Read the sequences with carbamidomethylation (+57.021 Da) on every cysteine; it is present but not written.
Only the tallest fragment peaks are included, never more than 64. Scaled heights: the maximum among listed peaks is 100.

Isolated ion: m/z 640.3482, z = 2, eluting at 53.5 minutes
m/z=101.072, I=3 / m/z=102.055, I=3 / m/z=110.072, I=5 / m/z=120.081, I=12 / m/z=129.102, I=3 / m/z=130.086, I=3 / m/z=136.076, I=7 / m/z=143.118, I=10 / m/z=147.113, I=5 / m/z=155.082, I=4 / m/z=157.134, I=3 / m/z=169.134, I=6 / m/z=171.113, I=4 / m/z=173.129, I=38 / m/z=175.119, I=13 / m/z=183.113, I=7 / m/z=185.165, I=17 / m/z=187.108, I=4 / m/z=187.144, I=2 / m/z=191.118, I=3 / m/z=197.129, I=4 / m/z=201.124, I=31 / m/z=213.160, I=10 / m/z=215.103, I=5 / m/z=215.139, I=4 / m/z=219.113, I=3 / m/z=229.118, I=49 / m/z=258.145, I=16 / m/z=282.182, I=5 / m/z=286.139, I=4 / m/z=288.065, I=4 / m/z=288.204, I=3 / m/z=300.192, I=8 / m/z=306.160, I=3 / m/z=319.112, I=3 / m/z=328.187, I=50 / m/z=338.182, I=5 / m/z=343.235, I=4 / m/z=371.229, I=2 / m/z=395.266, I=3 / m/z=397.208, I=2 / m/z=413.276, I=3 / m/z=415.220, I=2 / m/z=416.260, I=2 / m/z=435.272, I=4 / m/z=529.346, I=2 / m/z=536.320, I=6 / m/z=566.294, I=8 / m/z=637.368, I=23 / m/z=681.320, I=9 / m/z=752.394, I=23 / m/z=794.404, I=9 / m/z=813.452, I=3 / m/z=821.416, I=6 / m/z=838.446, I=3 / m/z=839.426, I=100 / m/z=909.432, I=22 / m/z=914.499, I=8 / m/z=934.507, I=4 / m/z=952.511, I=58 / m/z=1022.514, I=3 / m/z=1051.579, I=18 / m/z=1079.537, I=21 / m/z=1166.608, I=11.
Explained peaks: 175.12 = y(1)+; 839.43 = y(6)+; 952.51 = y(7)+; 1166.61 = y(9)+; 213.16 = b(2)+; 328.19 = b(3)+; 821.42 = b(7)+; 934.51 = y(7)-H2O+; 185.17 = a(2)+; 300.19 = a(3)+; 101.07 = immonium Q; 102.06 = immonium E; 110.07 = immonium H
Sequence: LVDLNHERQR
Estimated confidence: 98%
Could also be: n/a
Modifications: none
Elemental formula: C53H90N20O17
Theoretical neutral mass: 1278.6793 Da
Explained intensity: 40%
Bond coverage: 6 of 9
Protein: Replication restart protein PriA (priA, Q0K5N2)
Precursor neutral mass: 1278.682 Da
Likely co-fragmented peptide: SLGIDIDLDRY (2+), giving 201.12 = b(2)+; 258.15 = b(3)+; 338.18 = y(2)+; 371.23 = b(4)+; 566.29 = y(4)+; 681.32 = y(5)+; 794.40 = y(6)+; 909.43 = y(7)+; 1022.51 = y(8)+; 1079.54 = y(9)+

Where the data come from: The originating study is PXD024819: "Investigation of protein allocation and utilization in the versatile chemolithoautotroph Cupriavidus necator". Sample source (organism): Cupriavidus necator H16. Peptides were generated by digestion with trypsin. Fragmentation by HCD; spectra measured on Q Exactive HF.